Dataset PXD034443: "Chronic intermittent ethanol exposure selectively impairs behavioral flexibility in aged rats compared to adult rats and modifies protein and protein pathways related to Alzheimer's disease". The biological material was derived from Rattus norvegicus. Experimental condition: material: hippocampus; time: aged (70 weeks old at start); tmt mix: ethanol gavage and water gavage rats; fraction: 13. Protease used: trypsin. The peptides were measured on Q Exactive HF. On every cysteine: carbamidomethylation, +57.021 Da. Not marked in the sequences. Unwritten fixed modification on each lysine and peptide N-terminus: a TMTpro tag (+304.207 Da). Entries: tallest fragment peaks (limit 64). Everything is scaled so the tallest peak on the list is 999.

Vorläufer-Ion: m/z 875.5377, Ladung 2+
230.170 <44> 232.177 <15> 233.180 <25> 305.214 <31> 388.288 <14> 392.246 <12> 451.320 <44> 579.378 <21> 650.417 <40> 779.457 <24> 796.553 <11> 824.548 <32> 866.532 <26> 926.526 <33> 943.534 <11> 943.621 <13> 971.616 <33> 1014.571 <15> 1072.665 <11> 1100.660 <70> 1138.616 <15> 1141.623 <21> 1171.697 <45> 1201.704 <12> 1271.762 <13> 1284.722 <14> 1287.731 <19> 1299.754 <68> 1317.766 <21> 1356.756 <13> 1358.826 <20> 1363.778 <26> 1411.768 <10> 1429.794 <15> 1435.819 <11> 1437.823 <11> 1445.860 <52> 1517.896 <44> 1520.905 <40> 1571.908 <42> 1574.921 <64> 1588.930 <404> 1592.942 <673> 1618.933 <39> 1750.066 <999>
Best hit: SKFEAQK
How sure: secure, 99%
Alternatives: none found
Molecular formula: C61[13C]21H135N13[15N]6O21; Monoisotopic mass: 1749.0607 Da; Precursor mass error: +0.1 ppm; Matched intensity: 48%; Bond coverage: 6 of 6; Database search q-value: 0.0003; Order not shown by the fragments: none
Peak identities:
230.170 <44>[unassigned] 232.177 <15>[unassigned] 233.180 <25>[unassigned] 305.214 <31>[tag ion] 388.288 <14>[unassigned] 392.246 <12>[b1] 451.320 <44>[y1] 579.378 <21>[y2] 650.417 <40>[y3] 779.457 <24>[y4] 796.553 <11>[a2] 824.548 <32>[b2] 866.532 <26>[parent-H2O++] 926.526 <33>[y5] 943.534 <11>[unassigned] 943.621 <13>[a3] 971.616 <33>[b3] 1014.571 <15>[unassigned] 1072.665 <11>[a4] 1100.660 <70>[b4] 1138.616 <15>[unassigned] 1141.623 <21>[unassigned] 1171.697 <45>[b5] 1201.704 <12>[unassigned] 1271.762 <13>[a6] 1284.722 <14>[unassigned] 1287.731 <19>[unassigned] 1299.754 <68>[b6] 1317.766 <21>[unassigned] 1356.756 <13>[unassigned] 1358.826 <20>[y6] 1363.778 <26>[unassigned] 1411.768 <10>[unassigned] 1429.794 <15>[unassigned] 1435.819 <11>[unassigned] 1437.823 <11>[unassigned] 1445.860 <52>[unassigned] 1517.896 <44>[unassigned] 1520.905 <40>[unassigned] 1571.908 <42>[unassigned] 1574.921 <64>[unassigned] 1588.930 <404>[unassigned] 1592.942 <673>[unassigned] 1618.933 <39>[unassigned] 1750.066 <999>[parent]